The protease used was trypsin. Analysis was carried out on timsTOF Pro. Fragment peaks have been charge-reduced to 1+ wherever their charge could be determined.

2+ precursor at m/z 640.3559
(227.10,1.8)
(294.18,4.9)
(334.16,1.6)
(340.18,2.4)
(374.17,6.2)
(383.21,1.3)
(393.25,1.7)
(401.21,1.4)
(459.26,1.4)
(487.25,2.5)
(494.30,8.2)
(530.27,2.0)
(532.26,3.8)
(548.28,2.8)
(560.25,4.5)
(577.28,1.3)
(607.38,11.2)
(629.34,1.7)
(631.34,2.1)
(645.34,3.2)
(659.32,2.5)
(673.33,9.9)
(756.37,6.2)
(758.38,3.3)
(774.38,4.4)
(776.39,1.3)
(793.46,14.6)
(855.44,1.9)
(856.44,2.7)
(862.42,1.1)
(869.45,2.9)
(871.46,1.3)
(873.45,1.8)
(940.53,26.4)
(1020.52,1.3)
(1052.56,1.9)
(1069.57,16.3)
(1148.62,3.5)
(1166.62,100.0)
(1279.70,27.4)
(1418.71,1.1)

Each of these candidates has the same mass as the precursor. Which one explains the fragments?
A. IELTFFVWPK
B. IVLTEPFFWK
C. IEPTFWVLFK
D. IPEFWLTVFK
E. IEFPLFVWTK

D, which is IPEFWLTVFK. Matching the b and y ions to the spectrum gives 1 for A, 1 for B, 6 for C, 11 for D and 3 for E.

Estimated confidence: high
Assigned peaks: 227.10 [int PE], 294.18 [y2], 334.16 [int FW], 340.18 [b3], 374.17 [int PEF], 383.21 [int WLT-H2O], 393.25 [y3], 401.21 [int WLT], 459.26 [a4], 487.25 [b4], 494.30 [y4], 548.28 [int FWLT], 560.25 [int PEFW], 607.38 [y5], 645.34 [a5], 673.33 [b5], 774.38 [int PEFWLT], 793.46 [y6], 869.45 [b7-H2O], 940.53 [y7], 1069.57 [y8], 1148.62 [y9-H2O], 1166.62 [y9], 1279.70 [precursor]